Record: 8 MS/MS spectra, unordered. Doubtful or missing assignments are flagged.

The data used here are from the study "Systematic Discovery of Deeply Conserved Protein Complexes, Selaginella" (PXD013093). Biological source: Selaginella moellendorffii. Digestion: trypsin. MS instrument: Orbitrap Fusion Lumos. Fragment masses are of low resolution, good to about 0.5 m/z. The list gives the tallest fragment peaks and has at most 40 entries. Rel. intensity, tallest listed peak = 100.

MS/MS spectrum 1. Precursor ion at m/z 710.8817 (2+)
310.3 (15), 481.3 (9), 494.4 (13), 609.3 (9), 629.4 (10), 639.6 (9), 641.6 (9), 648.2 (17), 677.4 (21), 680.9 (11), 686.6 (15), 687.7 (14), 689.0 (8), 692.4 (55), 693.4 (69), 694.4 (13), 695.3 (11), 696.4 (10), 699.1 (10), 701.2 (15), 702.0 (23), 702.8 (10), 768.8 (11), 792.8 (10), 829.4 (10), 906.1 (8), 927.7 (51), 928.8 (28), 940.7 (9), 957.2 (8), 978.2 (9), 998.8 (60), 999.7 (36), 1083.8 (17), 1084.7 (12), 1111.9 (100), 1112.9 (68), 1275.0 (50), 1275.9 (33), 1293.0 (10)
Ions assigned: nothing assigned
Leading candidate: no reliable match

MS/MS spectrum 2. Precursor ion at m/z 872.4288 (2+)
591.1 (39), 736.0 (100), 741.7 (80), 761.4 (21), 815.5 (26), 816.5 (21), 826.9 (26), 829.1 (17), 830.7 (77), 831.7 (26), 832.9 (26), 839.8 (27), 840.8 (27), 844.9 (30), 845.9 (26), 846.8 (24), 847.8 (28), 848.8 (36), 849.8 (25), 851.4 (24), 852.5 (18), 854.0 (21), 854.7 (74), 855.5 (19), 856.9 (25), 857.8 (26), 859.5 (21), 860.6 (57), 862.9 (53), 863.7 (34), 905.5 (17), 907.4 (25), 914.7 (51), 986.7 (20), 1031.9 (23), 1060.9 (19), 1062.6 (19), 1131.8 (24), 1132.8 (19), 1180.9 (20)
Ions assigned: 741.7 (y14 2+) | 830.7 (y7) | 914.7 (b9) | 591.1 (y11 2+) | 815.5 (b8) | 831.7 (y7 M+1) | 1180.9 (y11) | 986.7 (y9)
Leading candidate: FDPFGPPGVPGFEPQR, 0.30

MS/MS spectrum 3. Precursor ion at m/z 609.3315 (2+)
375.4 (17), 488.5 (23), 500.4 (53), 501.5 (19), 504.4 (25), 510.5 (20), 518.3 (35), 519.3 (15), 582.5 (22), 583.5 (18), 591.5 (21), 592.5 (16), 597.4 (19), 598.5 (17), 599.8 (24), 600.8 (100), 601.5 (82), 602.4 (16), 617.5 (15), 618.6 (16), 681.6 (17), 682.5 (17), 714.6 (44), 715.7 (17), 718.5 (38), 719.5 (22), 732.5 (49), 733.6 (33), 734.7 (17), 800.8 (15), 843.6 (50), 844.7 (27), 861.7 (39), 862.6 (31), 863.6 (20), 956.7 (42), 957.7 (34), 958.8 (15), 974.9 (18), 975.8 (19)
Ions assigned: 600.8 (p-H2O 2+) | 601.5 (y5) | 500.4 (y4) | 843.6 (y7) | 714.6 (y6) | 956.7 (y8) | 718.5 (b6) | 844.7 (y7 M+1) | 504.4 (b4) | 719.5 (b6 M+1) | 501.5 (y4 M+1) | 715.7 (y6 M+1) | 375.4 (b3) | 602.4 (y5 M+1) | 617.5 (b5)
Leading candidate: NFLELTPEVR, 0.80

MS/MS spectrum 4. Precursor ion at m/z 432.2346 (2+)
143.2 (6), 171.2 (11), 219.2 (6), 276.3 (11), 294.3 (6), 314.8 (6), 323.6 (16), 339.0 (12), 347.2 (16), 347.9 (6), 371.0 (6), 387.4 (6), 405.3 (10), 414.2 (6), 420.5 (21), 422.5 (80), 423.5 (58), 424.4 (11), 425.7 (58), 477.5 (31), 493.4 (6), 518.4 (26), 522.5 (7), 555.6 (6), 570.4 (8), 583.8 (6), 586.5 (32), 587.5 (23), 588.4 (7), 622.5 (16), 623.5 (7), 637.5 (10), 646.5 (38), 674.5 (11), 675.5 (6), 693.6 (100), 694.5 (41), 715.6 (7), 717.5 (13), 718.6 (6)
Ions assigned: 693.6 (y6) | 694.5 (y6 M+1) | 347.2 (y3-H2O or y6 2+) | 622.5 (y5) | 717.5 (b7) | 276.3 (y2-H2O) | 171.2 (b2) | 570.4 (b6) | 623.5 (y5 M+1) | 143.2 (a2) | 718.6 (b7 M+1) | 294.3 (y2) | 493.4 (y4)
Leading candidate: GLAEQAFK, 0.80

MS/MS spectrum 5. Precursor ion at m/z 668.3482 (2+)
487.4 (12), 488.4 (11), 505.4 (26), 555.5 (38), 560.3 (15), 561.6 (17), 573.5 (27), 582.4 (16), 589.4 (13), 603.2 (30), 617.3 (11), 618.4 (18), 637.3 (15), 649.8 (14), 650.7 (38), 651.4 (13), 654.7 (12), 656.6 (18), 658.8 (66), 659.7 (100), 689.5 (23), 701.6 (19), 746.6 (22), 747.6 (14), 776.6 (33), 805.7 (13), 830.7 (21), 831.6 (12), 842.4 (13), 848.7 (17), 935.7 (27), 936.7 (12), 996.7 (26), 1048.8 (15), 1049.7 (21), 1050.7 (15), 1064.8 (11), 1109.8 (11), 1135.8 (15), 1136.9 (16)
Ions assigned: 659.7 (p-H2O 2+) | 555.5 (y10 2+) | 776.6 (y7) | 996.7 (y9) | 505.4 (y4) | 689.5 (y6) | 487.4 (y4-H2O) | 1109.8 (y10)
Leading candidate: LLLGYSPSNTDR, 0.40

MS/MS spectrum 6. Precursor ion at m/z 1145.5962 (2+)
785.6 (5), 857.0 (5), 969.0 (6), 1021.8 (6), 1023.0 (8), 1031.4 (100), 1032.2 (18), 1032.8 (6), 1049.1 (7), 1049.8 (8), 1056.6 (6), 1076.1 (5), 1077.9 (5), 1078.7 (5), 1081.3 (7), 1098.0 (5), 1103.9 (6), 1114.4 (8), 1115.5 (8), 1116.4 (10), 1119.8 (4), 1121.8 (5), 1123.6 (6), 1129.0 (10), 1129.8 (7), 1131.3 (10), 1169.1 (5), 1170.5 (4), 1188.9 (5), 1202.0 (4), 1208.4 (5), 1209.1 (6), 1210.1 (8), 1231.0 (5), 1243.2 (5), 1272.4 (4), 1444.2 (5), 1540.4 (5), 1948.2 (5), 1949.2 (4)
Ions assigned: 1056.6 (y9)
Leading candidate: DQVIM[Oxidation]ARAYIGVAQARNNQR, 0.60

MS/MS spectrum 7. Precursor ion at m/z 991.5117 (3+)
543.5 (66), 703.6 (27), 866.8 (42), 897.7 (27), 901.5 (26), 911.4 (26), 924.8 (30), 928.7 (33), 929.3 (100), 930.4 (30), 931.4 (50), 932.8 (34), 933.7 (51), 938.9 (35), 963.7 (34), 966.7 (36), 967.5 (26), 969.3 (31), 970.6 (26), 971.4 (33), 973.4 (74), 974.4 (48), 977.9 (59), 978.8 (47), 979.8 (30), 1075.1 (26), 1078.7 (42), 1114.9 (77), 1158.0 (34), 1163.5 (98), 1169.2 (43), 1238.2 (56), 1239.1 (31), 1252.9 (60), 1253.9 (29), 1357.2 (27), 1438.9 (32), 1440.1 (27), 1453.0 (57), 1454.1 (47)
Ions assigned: nothing assigned
Leading candidate: no peptide assigned

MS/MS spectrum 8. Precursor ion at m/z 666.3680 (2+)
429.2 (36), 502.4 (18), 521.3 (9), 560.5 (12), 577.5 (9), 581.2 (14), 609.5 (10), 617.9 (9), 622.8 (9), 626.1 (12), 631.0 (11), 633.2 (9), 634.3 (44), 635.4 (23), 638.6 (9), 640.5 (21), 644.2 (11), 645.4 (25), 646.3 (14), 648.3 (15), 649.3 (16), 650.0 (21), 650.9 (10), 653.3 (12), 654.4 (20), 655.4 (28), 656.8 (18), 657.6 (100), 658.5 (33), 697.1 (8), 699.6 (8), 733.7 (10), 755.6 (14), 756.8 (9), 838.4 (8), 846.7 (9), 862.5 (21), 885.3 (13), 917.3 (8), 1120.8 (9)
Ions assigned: 657.6 (p-H2O 2+) | 634.3 (y6) | 635.4 (y6 M+1) | 862.5 (y8) | 755.6 (b8) | 733.7 (y7) | 756.8 (b8 M+1) | 577.5 (y5)
Leading candidate: VLSVAEVGPM[Oxidation]SVK, 0.45